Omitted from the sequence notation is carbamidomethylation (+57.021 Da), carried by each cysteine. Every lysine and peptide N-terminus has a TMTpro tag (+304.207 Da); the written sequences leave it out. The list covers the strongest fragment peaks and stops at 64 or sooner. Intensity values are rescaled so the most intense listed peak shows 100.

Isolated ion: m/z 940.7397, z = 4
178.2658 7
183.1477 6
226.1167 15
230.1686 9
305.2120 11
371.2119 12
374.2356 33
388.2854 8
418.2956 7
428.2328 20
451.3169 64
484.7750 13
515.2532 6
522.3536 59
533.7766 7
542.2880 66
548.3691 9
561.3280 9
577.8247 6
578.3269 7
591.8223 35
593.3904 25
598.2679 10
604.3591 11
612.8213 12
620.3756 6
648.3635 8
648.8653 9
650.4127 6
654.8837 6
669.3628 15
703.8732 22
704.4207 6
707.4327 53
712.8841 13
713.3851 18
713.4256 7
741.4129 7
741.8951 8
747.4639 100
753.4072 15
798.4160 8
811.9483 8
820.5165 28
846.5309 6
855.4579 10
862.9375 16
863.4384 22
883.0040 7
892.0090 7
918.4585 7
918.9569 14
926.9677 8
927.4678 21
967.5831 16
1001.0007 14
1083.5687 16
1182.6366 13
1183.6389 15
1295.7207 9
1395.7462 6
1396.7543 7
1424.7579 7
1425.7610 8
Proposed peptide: RLS[+79.9663]VQGQAISVVGSQSTM[+15.9949]SPLEEEVPQAK
Estimated confidence: tentative, 60%
What each peak is: y4 at 747.4639, y1 at 451.3169, y2 at 522.3536, y4 2+ at 374.2356, b10-H2O 2+ at 703.8732, b10 2+ iso1 at 713.3851, b9 2+ at 669.3628, b11-H2O 2+ at 753.4072, b10 2+ at 712.8841, b8 2+ at 612.8213, cleaved tag at 305.2120, internal PLEEE at 598.2679, b12 2+ at 811.9483, b10 iso1 at 1425.7610, b10 at 1424.7579, a10 at 1396.7543, b11-H3PO4 2+ at 713.4256, y3 at 650.4127, y5 at 846.5309, b9-H3PO4 2+ at 620.3756

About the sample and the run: Conditions of this sample: fraction: 6. Protease for the digest: trypsin. The fragments were produced by HCD.